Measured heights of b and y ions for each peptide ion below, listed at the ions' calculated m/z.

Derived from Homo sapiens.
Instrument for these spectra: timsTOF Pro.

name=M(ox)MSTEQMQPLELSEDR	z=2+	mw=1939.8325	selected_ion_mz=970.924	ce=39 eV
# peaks
506.221 [82.2] = y4,
619.305 [92.1] = y5,
855.305 [100.0] = b7,
1217.583 [82.2] = y10,
1322.542 [19.8] = b11

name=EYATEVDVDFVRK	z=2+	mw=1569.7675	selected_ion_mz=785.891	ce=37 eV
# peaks
293.113 [100.0] = b2,
364.150 [79.3] = b3,
402.282 [29.6] = y3,
465.198 [29.6] = b4,
549.351 [31.7] = y4,
594.241 [46.6] = b5,
664.378 [42.8] = y5,
693.309 [56.1] = b6,
763.446 [29.6] = y6,
808.336 [59.3] = b7,
878.473 [42.8] = y7,
977.541 [40.2] = y8,
1106.584 [33.3] = y9,
1207.632 [12.7] = y10,
1278.669 [36.5] = y11,
1424.669 [11.6] = b12

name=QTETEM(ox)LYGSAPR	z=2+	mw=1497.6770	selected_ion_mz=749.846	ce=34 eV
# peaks
230.114 [62.9] = b2,
272.172 [70.8] = y2,
343.209 [57.3] = y3,
359.156 [60.1] = b3,
430.241 [83.7] = y4,
460.204 [74.7] = b4,
487.262 [100.0] = y5,
589.246 [34.8] = b5,
650.326 [71.3] = y6,
736.282 [27.5] = b6,
763.410 [34.8] = y7,
910.445 [42.1] = y8,
1012.429 [41.0] = b8,
1039.488 [43.3] = y9,
1140.535 [52.2] = y10,
1269.578 [57.3] = y11

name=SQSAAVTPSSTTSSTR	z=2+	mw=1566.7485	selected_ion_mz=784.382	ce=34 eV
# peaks
216.098 [29.2] = b2,
303.130 [40.6] = b3,
363.199 [18.5] = y3,
374.167 [38.8] = b4,
445.204 [100.0] = b5,
450.231 [14.4] = y4,
544.273 [78.3] = b6,
551.278 [18.0] = y5,
645.320 [59.1] = b7,
652.326 [15.5] = y6,
739.358 [36.1] = y7,
826.390 [16.4] = y8,
829.405 [2.1] = b9,
916.437 [5.7] = b10,
923.443 [80.1] = y9,
1017.485 [9.4] = b11,
1024.491 [39.5] = y10,
1118.532 [8.2] = b12,
1123.559 [17.1] = y11,
1194.596 [24.2] = y12,
1265.633 [2.1] = y13,
1292.596 [7.5] = b14,
1352.665 [16.9] = y14

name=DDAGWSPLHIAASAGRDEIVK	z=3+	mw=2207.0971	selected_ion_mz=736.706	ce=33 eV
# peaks
231.061 [74.1] = b2,
246.181 [100.0] = y2,
302.098 [71.2] = b3,
523.285 [67.0] = y10 2+,
545.199 [50.0] = b5,
603.335 [30.0] = y5,
632.231 [47.1] = b6,
729.284 [27.6] = b7,
788.944 [55.9] = y15 2+,
832.460 [78.2] = y16 2+,
842.368 [45.9] = b8,
925.500 [56.5] = y17 2+,
954.010 [70.6] = y18 2+,
979.427 [54.7] = b9,
981.969 [25.9] = b19 2+,
1031.503 [35.3] = b20 2+,
1045.564 [47.7] = y10,
1092.511 [11.8] = b10,
1116.601 [10.6] = y11

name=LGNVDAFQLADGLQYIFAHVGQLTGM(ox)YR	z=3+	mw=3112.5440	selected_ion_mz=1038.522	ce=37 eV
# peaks
285.156 [54.0] = b3,
384.224 [37.4] = b4,
471.229 [35.3] = y8 2+,
499.251 [100.0] = b5,
570.288 [71.7] = b6,
643.287 [35.3] = y5,
698.346 [74.3] = y12 2+,
717.357 [54.5] = b7,
845.415 [30.5] = b8,
958.499 [52.9] = b9,
985.501 [60.4] = y17 2+,
1029.536 [56.7] = b10,
1040.519 [79.2] = y9,
1043.015 [45.5] = y18 2+,
1078.533 [42.2] = y19 2+,
1135.075 [27.3] = y20 2+,
1199.105 [35.8] = y21 2+,
1272.639 [35.8] = y22 2+

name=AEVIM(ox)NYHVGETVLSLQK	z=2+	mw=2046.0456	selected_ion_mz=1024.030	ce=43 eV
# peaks
300.155 [47.2] = b3,
388.255 [62.1] = y3,
413.239 [80.6] = b4,
475.287 [36.1] = y4,
560.275 [64.8] = b5,
588.372 [45.4] = y5,
674.318 [72.2] = b6,
788.488 [100.0] = y7,
837.381 [57.4] = b7,
974.440 [40.7] = b8,
974.552 [84.3] = y9,
1073.508 [38.9] = b9,
1210.679 [64.8] = y11,
1487.785 [44.4] = y13

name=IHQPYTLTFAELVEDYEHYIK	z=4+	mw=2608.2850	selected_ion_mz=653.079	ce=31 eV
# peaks
251.150 [100.0] = b2,
260.197 [47.9] = y2,
379.209 [73.5] = b3,
551.290 [52.1] = b9 2+,
560.319 [37.7] = y4,
598.285 [55.1] = y9 2+,
639.325 [43.9] = b5,
654.827 [43.9] = y10 2+,
719.348 [43.9] = y11 2+,
754.867 [59.7] = y12 2+,
852.425 [35.7] = y6,
853.457 [24.0] = b7,
878.925 [44.9] = y14 2+,
935.467 [26.5] = y15 2+,
967.452 [27.5] = y7,
1096.495 [39.3] = y8

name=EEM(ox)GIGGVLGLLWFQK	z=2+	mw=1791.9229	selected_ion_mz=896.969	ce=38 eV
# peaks
275.171 [72.4] = y2,
406.128 [44.8] = b3,
422.240 [85.5] = y3,
463.149 [51.0] = b4,
576.233 [69.7] = b5,
608.319 [37.9] = y4,
633.255 [51.7] = b6,
690.276 [53.8] = b7,
721.403 [44.8] = y5,
789.345 [85.5] = b8,
891.509 [100.0] = y7,
902.429 [45.5] = b9,
959.450 [56.5] = b10,
1004.593 [35.2] = y8,
1072.534 [36.5] = b11,
1217.704 [46.2] = y11,
1330.788 [49.0] = y12

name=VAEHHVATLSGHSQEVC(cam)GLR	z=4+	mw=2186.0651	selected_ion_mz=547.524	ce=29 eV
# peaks
287.640 [56.2] = b5 2+,
288.203 [92.3] = y2,
337.174 [78.7] = b6 2+,
345.224 [30.2] = y3,
431.216 [56.2] = y7 2+,
437.214 [58.0] = b4,
479.759 [100.0] = b9 2+,
505.255 [49.1] = y4,
543.261 [95.8] = y9 2+,
571.772 [48.5] = y10 2+,
574.273 [75.1] = b5,
604.324 [72.2] = y5,
615.288 [56.2] = y11 2+,
663.831 [68.1] = b13 2+,
671.830 [55.6] = y12 2+,
722.354 [18.3] = y13 2+,
733.366 [85.2] = y6,
744.379 [47.9] = b7,
757.873 [95.3] = y14 2+,
792.382 [55.0] = b15 2+,
807.407 [58.0] = y15 2+,
841.916 [32.0] = b16 2+,
845.426 [20.1] = b8,
861.425 [87.6] = y7,
875.936 [48.5] = y16 2+,
948.457 [54.4] = y8,
950.442 [7.1] = b18 2+,
1085.516 [30.2] = y9,
1142.537 [39.1] = y10,
1229.569 [6.5] = y11

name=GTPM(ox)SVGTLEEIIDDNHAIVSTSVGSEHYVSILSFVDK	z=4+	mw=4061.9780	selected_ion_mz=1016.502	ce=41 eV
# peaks
361.208 [69.4] = y3,
403.165 [47.2] = b4,
490.197 [46.3] = b5,
589.265 [73.1] = b6,
747.334 [44.4] = b8,
860.418 [59.3] = b9,
977.991 [97.2] = y18 2+,
1027.526 [100.0] = y19 2+,
1119.586 [85.2] = y21 2+,
1188.116 [8.3] = y22 2+

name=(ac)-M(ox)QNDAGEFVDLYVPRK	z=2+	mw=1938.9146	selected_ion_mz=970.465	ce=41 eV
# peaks
400.267 [100.0] = y3,
432.155 [36.6] = b3,
499.335 [58.9] = y4,
547.182 [76.4] = b4,
618.219 [15.9] = b5,
662.398 [48.0] = y5,
675.240 [28.1] = b6,
775.482 [26.8] = y6,
804.283 [45.5] = b7,
890.509 [35.8] = y7,
951.351 [34.2] = b8,
989.578 [23.6] = y8,
1136.646 [46.8] = y9,
1265.689 [26.0] = y10,
1322.710 [21.1] = y11,
1393.747 [26.8] = y12,
1508.774 [14.2] = y13

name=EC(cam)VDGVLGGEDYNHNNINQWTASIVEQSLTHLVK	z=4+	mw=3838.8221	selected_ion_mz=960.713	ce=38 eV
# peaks
290.081 [100.0] = b2,
389.149 [68.8] = b3,
399.248 [74.3] = y7 2+,
504.176 [78.5] = b4,
561.197 [54.2] = b5,
660.266 [17.4] = b6,
677.390 [70.1] = y12 2+,
710.456 [50.0] = y6,
763.433 [61.1] = y14 2+,
773.350 [71.5] = b7,
797.488 [59.7] = y7,
977.523 [35.4] = y17 2+,
1016.435 [54.9] = b10,
1054.589 [40.3] = y9,
1064.953 [41.0] = b19 2+,
1153.658 [17.4] = y10,
1216.638 [66.7] = y21 2+